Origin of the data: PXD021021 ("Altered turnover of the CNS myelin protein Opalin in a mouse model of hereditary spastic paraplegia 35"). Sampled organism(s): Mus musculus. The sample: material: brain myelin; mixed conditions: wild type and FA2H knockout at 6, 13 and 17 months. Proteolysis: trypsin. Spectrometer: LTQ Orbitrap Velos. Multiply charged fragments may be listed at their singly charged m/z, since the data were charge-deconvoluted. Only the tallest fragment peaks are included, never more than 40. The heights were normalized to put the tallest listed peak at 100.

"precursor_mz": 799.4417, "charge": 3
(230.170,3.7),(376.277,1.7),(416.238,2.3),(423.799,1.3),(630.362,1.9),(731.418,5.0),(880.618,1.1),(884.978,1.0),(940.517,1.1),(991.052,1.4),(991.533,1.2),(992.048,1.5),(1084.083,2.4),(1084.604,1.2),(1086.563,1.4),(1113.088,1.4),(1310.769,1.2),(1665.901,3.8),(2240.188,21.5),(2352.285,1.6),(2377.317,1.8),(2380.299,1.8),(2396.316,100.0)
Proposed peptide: (+229.16)-ADTLTPEEC(+71.04)QQFK(+229.16)K(+229.16)
Conf.: probable, 90%
Calculated mass: 2395.3026 Da
Error: +0.3 ppm
Cleavages seen: 7 of 13
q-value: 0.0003
Source protein: Septin-7 (Septin7, O55131)
Protein positions: 195-208
Species: Mus musculus
Order taken from the database: A1-D2, P6-E8, C9-Q11, F12-K13
Peak identities:
(230.170,3.7) intact tag,(376.277,1.7) y1,(416.238,2.3) b2,(423.799,1.3) n/a,(630.362,1.9) b4,(731.418,5.0) b5,(880.618,1.1) y3,(884.978,1.0) n/a,(940.517,1.1) y11^2,(991.052,1.4) y12^2,(991.533,1.2) n/a,(992.048,1.5) n/a,(1084.083,2.4) n/a,(1084.604,1.2) n/a,(1086.563,1.4) b8,(1113.088,1.4) n/a,(1310.769,1.2) y6,(1665.901,3.8) y9,(2240.188,21.5) n/a,(2352.285,1.6) n/a,(2377.317,1.8) n/a,(2380.299,1.8) n/a,(2396.316,100.0) p